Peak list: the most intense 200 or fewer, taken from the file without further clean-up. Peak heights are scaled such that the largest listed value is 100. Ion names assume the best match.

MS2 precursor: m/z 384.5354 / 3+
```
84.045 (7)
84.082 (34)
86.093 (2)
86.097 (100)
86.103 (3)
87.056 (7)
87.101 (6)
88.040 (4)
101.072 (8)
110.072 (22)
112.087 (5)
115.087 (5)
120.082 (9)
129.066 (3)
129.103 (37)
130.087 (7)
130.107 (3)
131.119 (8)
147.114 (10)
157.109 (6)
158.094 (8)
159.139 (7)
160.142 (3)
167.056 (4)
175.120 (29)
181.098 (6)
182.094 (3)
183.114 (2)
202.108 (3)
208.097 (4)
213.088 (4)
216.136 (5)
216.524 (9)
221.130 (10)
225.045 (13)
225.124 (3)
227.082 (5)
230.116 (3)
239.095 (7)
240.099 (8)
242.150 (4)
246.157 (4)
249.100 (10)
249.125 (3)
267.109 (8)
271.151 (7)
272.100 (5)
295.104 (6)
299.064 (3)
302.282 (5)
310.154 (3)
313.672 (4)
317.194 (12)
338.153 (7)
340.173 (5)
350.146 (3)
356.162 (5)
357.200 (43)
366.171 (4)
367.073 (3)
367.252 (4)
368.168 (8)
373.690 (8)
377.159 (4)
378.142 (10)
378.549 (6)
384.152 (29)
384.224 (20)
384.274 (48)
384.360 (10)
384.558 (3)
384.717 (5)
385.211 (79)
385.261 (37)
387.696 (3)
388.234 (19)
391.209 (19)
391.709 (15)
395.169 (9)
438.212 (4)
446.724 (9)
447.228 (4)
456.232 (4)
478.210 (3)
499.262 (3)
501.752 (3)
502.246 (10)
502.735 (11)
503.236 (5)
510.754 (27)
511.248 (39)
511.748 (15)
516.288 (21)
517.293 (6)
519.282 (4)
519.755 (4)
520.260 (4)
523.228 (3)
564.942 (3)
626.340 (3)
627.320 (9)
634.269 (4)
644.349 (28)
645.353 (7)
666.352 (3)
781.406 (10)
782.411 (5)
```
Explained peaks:
imm. E-H2O: 84.045
imm. L/I: 86.097
imm. L/I 13C: 87.101
imm. Q: 101.072
imm. H: 110.072
imm. R-NH3: 112.087
y1-H2O: 157.109
y1-NH3: 158.094
y1: 175.120
b2-NH3: 225.124
b2: 242.150
y2: 246.157
internal-EH-H2O: 249.100
internal-EH: 267.109
y3: 317.194
b6-H2O^2+: 373.690
internal-QEH-H2O: 377.159
y4: 388.234
y7^2+: 391.209
y7^2+ 13C: 391.709
internal-QEH: 395.169
y8-H2O^2+: 446.724
y8-H2O^2+ 13C: 447.228
y5-NH3: 499.262
y9-H2O^2+: 510.754
y9-NH3^2+: 511.248
y9-NH3^2+ 13C: 511.748
y5: 516.288
y5 13C: 517.293
y9^2+: 519.755
y9^2+ 13C: 520.260
internal-QEHQ: 523.228
y6-NH3: 627.320
y6: 644.349
y6 13C: 645.353
y7: 781.406
y7 13C: 782.411
Peptide matches:
1) IQEHQQAAAR (firm)
Modifications: none
Calculated monoisotopic mass: 1150.5843 Da
Share of listed intensity explained: 43%
Bonds covered: 9 of 9
Source protein: Uncharacterized protein (Esi_0039_0042, D7FZW7)
Residues: 48-57
Species: Ectocarpus siliculosus
Neutral mass: 1150.584 Da
Residues the ladder does not order: none

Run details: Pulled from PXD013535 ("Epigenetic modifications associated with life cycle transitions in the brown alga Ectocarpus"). This one is from Ectocarpus siliculosus. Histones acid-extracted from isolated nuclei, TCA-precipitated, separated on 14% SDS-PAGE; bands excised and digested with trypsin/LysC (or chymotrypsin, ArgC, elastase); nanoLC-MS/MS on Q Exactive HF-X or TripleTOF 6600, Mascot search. Sample conditions: strain: Ec32; material: histones from isolated nuclei; extract: acid-extracted histones, SDS-PAGE gel band, protease digest. Peptides were generated by digestion with trypsin. Instrument: Q Exactive HF-X (fragmentation by HCD).